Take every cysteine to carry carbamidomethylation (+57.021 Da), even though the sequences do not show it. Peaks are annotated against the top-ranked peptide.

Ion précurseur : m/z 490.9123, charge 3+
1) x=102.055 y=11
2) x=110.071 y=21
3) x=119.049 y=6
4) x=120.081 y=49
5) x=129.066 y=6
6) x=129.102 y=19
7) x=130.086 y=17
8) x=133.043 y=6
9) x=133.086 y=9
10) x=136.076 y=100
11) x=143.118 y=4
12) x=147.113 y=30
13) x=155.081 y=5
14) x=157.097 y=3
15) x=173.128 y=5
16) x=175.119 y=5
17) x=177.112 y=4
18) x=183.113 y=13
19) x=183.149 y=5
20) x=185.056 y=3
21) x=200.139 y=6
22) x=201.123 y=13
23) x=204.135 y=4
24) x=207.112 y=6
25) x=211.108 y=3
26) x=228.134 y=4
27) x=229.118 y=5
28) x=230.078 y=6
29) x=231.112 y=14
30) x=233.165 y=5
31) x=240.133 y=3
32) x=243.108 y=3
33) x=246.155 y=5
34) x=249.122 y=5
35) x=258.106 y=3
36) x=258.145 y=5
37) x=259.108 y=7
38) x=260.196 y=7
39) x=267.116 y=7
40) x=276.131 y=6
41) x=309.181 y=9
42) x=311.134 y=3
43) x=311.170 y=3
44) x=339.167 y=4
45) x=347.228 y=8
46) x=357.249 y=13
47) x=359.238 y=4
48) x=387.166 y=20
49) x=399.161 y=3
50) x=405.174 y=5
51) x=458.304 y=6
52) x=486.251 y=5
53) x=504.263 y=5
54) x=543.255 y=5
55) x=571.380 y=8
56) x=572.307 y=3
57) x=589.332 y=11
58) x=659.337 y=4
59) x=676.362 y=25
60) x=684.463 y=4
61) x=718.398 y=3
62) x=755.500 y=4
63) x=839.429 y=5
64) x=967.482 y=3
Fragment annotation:
  102.055 a1
  120.081 F immonium
  129.066 internal-GA
  129.102 y1-H2O
  130.086 y1-NH3
  136.076 Y immonium
  147.113 y1
  157.097 internal-VG
  173.128 internal-SI-CO
  183.113 internal-SI-H2O
  200.139 internal-QV-CO
  201.123 internal-SI
  228.134 internal-QV
  243.108 internal-NQ
  249.122 a2
  259.108 b2-H2O
  260.196 y2
  276.131 internal-FQ
  347.228 y3
  387.166 b3-H2O
  405.174 b3
  543.255 b5-H2O
  572.307 y5-NH3
  589.332 y5
  659.337 y6-NH3
  676.362 y6
  839.429 y7
  967.482 y9
Top candidate: EFQVGAYSNQSIK
Posterior probability: 99%
PTMs: none; Error: +0.0 ppm; Explained intensity: 66%; Observed mass: 1469.715 Da; Order taken from the database: E1-Q3, G5-A6, N9-Q10
Another precursor seems to contribute: EAGACGTAAIITPIK, 3+, precursor 491.60. Ions: b3 258.106, y3 357.249, y5 571.380, y6 684.463, y7 755.500

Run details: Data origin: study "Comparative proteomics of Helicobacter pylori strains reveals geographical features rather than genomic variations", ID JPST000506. Experimental condition: organism: Helicobacter pylori. The proteins had been digested by trypsin.